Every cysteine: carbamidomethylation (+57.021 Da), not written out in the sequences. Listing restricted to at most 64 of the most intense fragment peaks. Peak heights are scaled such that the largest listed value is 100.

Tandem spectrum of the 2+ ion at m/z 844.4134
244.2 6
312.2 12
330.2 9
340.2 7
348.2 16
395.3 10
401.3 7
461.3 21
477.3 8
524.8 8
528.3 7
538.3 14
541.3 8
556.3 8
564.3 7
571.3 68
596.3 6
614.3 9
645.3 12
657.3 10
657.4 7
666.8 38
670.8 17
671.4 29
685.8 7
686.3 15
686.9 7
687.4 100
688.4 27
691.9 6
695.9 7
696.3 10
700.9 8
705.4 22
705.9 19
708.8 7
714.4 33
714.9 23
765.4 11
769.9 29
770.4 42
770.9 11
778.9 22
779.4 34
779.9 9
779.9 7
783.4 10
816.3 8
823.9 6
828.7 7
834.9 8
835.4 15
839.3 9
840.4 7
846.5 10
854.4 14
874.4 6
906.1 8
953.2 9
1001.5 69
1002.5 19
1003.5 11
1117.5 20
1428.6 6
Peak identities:
m/z 244.2: y_2-NH3
m/z 330.2: y_3-H2O
m/z 340.2: b_3-NH3
m/z 348.2: y_3
m/z 461.3: y_4
m/z 571.3: b_5
m/z 614.3: b_11++
m/z 670.8: b_12++
m/z 687.4: y_6
m/z 688.4: y_6 13C
m/z 714.4: b_13++
m/z 765.4: b_7-H2O
m/z 778.9: b_14++
m/z 783.4: b_7
m/z 835.4: precursor-H2O++
m/z 854.4: b_8
m/z 1001.5: b_9
m/z 1117.5: y_10
m/z 1428.6: y_13
Top candidate: KMPDVPDAFPELSEL
Confidence in the match: very high
Other possibilities: none close
PTMs: none
Theoretical neutral mass: 1686.8175 Da
Intensity explained: 46%
Cleavages seen: 9 of 14
Source protein: Vacuolar protein sorting-associated protein 37A (VPS37A, Q8NEZ2)
Organism: Homo sapiens
Stretches of unproven order: K1-M2, P3-V5, P6-D7, P10-E11

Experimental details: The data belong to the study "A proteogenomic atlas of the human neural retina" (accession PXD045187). The specimen is from Homo sapiens. Sample conditions: material: neural retina; clinical group: healthy (no visual impairment). Peptides were generated by digestion with chymotrypsin. Measurements were performed with timsTOF Pro 2 as the instrument. Fragment m/z values are accurate only to about 0.5.